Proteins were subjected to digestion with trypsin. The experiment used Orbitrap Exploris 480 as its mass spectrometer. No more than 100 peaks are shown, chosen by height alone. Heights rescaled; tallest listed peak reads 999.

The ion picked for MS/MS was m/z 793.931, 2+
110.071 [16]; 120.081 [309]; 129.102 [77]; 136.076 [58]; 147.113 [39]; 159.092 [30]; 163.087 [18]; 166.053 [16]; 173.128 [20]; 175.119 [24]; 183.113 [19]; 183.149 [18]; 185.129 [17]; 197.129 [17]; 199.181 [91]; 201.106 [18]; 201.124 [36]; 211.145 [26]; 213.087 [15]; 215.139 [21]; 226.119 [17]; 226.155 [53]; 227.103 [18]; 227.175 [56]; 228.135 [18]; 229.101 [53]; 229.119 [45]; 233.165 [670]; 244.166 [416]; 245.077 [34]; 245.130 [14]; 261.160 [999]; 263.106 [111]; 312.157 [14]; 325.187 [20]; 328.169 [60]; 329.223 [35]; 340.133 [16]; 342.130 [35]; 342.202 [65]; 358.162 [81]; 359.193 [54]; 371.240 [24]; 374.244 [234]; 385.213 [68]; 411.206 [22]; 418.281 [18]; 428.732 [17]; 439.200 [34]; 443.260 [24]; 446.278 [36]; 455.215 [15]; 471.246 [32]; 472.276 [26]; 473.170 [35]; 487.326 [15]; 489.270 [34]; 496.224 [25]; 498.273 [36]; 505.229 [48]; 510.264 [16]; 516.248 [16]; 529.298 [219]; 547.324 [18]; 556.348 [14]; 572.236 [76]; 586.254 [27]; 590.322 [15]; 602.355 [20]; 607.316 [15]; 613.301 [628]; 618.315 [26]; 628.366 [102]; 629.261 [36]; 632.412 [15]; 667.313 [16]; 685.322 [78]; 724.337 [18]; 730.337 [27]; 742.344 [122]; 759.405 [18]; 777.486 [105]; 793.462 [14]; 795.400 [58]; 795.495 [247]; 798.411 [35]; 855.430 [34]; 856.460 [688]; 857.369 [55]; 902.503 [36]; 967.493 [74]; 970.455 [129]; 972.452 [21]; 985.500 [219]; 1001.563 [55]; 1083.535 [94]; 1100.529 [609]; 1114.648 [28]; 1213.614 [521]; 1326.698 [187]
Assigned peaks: 120.081 [immonium F] | 129.102 [y(1)-H2O] | 147.113 [y(1)] | 199.181 [internal IL-CO] | 201.106 [internal PM-CO] | 201.124 [internal LD-CO] | 213.087 [internal DP] | 226.155 [y(2)-H2O] | 227.103 [internal EP] | 227.175 [internal IL] | 229.101 [internal PM] | 229.119 [internal LD] | 233.165 [a(2)] | 244.166 [y(2)] | 245.077 [internal DE] | 261.160 [b(2)] | 328.169 [internal PMV] | 342.130 [internal DEP] | 342.202 [internal ILD] | 358.162 [internal LDE] | 359.193 [y(3)] | 374.244 [b(3)] | 428.732 [y(8)++] | 455.215 [internal LDEP] | 471.246 [internal ILDE] | 472.276 [y(4)] | 473.170 [internal DEPM] | 487.326 [b(4)] | 489.270 [internal FILD] | 498.273 [internal PMVGL] | 529.298 [y(5)] | 602.355 [b(5)] | 607.316 [y(11)++] | 613.301 [internal PMVGLD] | 628.366 [y(6)] | 759.405 [y(7)] | 856.460 [y(8)] | 967.493 [y(9)-H2O] | 985.500 [y(9)] | 1100.529 [y(10)] | 1213.614 [y(11)] | 1326.698 [y(12)]
Likeliest peptide: LFILDEPMVGLDPK - confident, 99%
Modifications: none | Elemental formula: C74H119N15O21S | Calculated monoisotopic mass: 1585.8426 Da | Matched intensity: 75% | Backbone bonds with an ion: 12 of 13 | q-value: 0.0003 | Measured neutral mass: 1585.847 Da